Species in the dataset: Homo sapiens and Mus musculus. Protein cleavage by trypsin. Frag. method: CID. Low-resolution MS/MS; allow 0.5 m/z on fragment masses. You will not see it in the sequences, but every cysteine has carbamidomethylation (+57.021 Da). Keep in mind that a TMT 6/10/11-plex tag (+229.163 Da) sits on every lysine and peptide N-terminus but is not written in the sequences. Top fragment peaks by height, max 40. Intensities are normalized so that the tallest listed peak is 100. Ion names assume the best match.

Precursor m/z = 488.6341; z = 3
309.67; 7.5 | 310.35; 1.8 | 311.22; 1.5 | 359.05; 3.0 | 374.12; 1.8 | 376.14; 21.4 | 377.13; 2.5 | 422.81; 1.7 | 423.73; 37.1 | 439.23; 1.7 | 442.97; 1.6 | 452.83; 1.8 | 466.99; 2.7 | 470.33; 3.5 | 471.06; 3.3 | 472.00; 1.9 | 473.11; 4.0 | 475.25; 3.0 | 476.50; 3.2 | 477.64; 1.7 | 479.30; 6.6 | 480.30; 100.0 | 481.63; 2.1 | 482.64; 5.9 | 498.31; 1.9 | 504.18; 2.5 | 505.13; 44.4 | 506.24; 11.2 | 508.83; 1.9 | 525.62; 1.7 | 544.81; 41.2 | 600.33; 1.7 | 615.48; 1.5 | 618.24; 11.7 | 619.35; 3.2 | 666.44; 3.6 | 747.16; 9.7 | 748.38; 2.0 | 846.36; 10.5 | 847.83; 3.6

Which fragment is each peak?
- y1, 376.14
- y2, 505.13
- y3, 618.24
- y3 2+, 309.67
- b1, 377.13
- b5, 846.36
- b6 2+, 480.30
- b5 2+ or y5 2+, 423.73
- b7 2+ or y7 2+, 544.81
- y2 M+1, 506.24

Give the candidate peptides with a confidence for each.
#1 FLENLLEK (99%)

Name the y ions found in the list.
y1, y2 and y3.

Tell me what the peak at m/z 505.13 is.
m/z 505.13 is y2: the last 2 residues (EK), charge 1+.

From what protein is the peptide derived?
DnaJ homolog subfamily C member 13 (DNAJC13, O75165, Homo sapiens), residues 507 to 514 (not unique: other genes encoding it, 1).

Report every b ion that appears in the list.
b1, b5 and b6.